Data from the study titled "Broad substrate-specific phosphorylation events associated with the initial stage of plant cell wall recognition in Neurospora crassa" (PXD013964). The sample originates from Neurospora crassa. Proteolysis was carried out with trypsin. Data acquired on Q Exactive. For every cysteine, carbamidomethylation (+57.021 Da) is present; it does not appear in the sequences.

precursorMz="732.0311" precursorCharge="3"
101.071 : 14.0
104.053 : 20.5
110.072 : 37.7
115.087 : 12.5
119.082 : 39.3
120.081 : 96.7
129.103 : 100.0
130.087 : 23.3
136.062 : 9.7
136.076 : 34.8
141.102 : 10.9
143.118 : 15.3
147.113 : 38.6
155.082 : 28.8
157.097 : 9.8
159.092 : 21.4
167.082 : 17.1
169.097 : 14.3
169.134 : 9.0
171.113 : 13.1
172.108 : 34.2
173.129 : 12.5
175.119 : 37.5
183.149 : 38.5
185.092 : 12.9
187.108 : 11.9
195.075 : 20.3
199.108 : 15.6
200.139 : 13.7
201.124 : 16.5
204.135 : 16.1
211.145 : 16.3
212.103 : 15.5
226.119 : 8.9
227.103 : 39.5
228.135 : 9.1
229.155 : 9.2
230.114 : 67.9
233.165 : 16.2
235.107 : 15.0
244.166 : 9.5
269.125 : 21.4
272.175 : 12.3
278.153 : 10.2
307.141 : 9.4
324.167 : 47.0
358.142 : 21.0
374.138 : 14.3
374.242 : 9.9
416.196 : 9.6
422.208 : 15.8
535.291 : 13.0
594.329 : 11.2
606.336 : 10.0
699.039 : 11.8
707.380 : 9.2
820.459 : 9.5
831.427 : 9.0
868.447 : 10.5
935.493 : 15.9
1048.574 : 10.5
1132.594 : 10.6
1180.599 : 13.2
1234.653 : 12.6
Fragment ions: y1 at 147.113; y2 at 204.135; y4 at 374.242; y6 at 594.329; y12 at 1180.599; b3 at 212.103; b4 at 269.125; y1-H2O at 129.103; y1-NH3 at 130.087; y2-NH3 at 187.108; imm. M at 104.053; imm. Y at 136.076
Candidate peptides:
* GGPGMPEM[+15.9949]LKPSSAIMGYGLGK (confidence 0.50)
* GGPGM[+15.9949]PEMLKPSSAIMGYGLGK (confidence 0.30)
* GGPGMPEMLKPSSAIM[+15.9949]GYGLGK (confidence 0.05)
The fragments leave the site open.
Source protein: dihydroxy-acid dehydratase (NCU04579, Q1K658)
Location: 479-500
Taxon: Neurospora crassa